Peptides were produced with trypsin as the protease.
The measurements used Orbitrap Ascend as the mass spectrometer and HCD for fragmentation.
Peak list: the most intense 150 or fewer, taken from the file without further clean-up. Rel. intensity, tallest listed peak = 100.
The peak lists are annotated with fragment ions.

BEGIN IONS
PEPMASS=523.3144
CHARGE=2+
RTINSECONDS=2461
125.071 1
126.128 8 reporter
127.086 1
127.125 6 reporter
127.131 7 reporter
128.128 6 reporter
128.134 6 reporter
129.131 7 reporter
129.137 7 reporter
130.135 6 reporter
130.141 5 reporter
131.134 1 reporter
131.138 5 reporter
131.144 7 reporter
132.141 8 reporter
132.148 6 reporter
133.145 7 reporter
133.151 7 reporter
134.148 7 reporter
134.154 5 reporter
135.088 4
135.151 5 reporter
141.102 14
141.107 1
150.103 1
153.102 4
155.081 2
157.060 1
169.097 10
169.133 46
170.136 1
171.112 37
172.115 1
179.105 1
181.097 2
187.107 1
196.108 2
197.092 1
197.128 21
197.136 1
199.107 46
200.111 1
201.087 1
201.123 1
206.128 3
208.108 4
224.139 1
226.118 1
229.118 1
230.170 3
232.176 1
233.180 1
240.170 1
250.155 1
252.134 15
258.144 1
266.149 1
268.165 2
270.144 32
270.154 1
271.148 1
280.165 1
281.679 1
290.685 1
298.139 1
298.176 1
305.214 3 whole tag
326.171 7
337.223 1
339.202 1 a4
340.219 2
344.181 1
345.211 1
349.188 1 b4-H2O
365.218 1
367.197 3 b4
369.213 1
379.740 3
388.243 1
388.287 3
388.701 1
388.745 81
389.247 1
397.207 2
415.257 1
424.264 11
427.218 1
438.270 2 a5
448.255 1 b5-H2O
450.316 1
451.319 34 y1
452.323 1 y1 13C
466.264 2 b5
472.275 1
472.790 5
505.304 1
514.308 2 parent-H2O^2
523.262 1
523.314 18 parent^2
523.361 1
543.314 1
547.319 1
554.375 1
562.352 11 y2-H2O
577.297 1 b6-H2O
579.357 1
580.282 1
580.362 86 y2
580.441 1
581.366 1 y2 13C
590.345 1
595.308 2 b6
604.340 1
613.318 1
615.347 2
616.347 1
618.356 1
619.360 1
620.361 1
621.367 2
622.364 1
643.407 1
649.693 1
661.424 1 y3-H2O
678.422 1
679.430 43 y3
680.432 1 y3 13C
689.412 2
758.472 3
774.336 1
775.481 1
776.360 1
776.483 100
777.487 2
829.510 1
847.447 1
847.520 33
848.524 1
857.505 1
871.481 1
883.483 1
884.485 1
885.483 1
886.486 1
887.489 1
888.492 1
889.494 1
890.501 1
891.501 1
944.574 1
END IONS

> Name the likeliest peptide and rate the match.
[Acetyl]-APVGVEK[TMTpro]
Chance of being right: 90%
Not ruled out: none

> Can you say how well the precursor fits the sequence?
The theoretical m/z is 523.3143, which gives an error of +0.2 ppm.

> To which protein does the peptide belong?
Cytoplasmic dynein 1 light intermediate chain 2 (DYNC1LI2, O43237), residues 2 to 8.

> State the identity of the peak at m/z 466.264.
m/z 466.264 is identified as b5, representing the first 5 residues (APVGV), charge 1+.

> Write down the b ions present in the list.
b4, b5 and b6.